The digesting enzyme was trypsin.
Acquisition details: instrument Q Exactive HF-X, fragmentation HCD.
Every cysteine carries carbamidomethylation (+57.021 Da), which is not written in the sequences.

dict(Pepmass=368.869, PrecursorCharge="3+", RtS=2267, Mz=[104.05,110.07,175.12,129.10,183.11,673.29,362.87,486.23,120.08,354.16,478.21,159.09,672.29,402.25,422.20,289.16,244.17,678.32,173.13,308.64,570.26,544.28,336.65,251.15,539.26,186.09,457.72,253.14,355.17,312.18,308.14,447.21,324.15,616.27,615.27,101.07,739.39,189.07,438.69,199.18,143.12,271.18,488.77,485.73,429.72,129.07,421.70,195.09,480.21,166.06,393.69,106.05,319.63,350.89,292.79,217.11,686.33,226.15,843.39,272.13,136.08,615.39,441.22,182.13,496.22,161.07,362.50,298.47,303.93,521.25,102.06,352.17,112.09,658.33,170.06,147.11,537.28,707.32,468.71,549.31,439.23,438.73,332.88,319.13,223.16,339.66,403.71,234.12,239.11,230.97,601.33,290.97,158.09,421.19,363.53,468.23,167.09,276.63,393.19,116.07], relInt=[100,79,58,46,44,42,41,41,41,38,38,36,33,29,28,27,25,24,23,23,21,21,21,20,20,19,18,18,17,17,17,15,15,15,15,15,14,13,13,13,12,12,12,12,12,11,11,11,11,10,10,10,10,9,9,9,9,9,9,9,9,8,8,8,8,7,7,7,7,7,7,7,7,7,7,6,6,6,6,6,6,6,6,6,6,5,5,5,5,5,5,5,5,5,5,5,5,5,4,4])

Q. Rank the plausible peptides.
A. QSRPSFINR
Estimated confidence: near certain

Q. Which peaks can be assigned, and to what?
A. y(1) (175.12) | p-H2O(3+) (362.87) | imm. F (120.08) | y(3) (402.25) | y(2) (289.16) | b(5)-NH3 (539.26) | b(3)-NH3 (355.17) | a(1) (101.07) | y(8)(2+) (488.77) | b(6)-NH3 (686.33) | y(2)-NH3 (272.13) | imm. R-NH3 (112.09) | y(4) (549.31) | y(1)-NH3 (158.09)
Further peaks fit a co-eluting peptide: MGAGLGHGMDR [z=3] - b(2) (189.07) | y(3) (421.19) | y(4) (478.21) | y(5) (615.27) | y(6) (672.29)